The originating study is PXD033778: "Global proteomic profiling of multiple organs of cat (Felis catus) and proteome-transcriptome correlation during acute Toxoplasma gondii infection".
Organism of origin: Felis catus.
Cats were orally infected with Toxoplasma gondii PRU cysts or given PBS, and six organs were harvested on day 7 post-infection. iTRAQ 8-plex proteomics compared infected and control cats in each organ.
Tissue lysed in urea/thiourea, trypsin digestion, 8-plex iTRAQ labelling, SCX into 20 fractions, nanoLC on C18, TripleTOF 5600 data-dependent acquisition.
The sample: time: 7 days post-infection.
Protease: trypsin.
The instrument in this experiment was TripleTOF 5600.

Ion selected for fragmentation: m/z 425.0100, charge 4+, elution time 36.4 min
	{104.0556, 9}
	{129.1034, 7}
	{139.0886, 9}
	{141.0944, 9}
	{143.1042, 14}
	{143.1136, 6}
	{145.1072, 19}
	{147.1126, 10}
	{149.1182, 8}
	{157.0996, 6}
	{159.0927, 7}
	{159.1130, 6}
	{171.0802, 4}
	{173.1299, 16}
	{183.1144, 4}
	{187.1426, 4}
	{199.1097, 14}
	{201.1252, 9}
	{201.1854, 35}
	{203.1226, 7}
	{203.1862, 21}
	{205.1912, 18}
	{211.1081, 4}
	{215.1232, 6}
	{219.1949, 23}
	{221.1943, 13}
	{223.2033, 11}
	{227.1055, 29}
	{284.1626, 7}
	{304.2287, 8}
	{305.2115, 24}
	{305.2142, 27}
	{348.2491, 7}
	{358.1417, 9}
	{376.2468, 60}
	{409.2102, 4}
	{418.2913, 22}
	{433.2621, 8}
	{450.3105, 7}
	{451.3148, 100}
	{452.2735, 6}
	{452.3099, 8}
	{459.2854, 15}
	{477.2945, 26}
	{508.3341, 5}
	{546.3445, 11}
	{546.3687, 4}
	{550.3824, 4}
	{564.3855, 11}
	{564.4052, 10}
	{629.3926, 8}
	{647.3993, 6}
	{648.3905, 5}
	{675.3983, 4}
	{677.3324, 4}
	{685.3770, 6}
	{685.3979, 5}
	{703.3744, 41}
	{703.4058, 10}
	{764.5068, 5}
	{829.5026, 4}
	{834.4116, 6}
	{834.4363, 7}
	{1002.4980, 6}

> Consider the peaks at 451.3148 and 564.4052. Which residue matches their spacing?
The peaks are 113.0904 apart, matching leucine or isoleucine (L/I) with residue mass 113.0841.

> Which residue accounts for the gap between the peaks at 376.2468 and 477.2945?
Here the gap is 101.0477, a match for threonine (T) with its residue mass of 101.0477.

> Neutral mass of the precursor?
1696.011 Da, obtained as 4 × (m/z − 1.00728).

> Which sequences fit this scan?
(+304.21)-ATPEMVSLLK(+304.21) 0.90

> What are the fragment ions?
104.0556 immonium M; 305.2115 intact tag; 348.2491 a1; 358.1417 int(PEM); 376.2468 b1; 451.3148 y1; 459.2854 b2-18; 477.2945 b2; 546.3445 a3; 564.4052 y2; 675.3983 a4; 685.3770 b4-18; 703.4058 b4; 764.5068 y4; 834.4363 b5; 1002.4980 b7-18

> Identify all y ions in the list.
y1, y2 and y4.

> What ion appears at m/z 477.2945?
Assignment for m/z 477.2945: b2, i.e. the first 2 residues (AT), charge 1+.

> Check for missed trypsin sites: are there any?
The peptide contains none.